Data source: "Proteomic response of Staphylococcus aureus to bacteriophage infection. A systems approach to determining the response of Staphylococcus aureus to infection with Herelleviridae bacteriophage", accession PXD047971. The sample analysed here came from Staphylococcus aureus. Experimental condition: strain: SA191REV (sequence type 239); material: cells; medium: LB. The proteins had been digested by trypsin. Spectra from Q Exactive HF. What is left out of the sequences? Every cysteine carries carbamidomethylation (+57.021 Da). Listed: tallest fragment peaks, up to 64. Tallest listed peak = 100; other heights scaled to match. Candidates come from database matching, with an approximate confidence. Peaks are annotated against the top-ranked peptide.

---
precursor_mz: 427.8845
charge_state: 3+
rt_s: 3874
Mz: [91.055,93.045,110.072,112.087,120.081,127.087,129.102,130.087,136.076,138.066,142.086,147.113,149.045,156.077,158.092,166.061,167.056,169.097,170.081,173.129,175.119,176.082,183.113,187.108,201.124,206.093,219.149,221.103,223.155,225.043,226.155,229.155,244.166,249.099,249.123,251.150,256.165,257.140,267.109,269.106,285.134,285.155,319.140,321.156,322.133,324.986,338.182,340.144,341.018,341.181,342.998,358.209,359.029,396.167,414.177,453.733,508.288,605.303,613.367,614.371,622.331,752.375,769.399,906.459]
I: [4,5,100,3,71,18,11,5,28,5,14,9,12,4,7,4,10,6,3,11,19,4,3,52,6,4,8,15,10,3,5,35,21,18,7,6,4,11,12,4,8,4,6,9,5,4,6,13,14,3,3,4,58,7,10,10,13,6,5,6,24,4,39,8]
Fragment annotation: 175.119 y1 +R, 338.182 y2 +Y, 508.288 y4 +GL, 622.331 y5 +N, 769.399 y6 +F, 906.459 y7 +H, 453.733 y7(2+), 158.092 y1-17, 321.156 y2-17, 605.303 y5-17, 752.375 y6-17, 219.149 a2, 249.099 internal-EH-18, 257.140 internal-HF-28, 267.109 internal-EH, 285.134 internal-HF, 285.155 internal-NGL, 319.140 internal-FNG, 396.167 internal-FEH-18, 414.177 internal-FEH, 110.072 H immonium, 112.087 R-17 immonium, 120.081 F immonium, 136.076 Y immonium
Leading candidate: VFEHFNGLYR (prob. 99%)
Mods: none; Theoretical neutral mass: 1280.6302 Da; Error: +1.1 ppm; Intensity explained: 51%; Backbone bonds with an ion: 6 of 9; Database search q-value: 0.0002; Order not fixed by the main ion series: V1-E3, G7-L8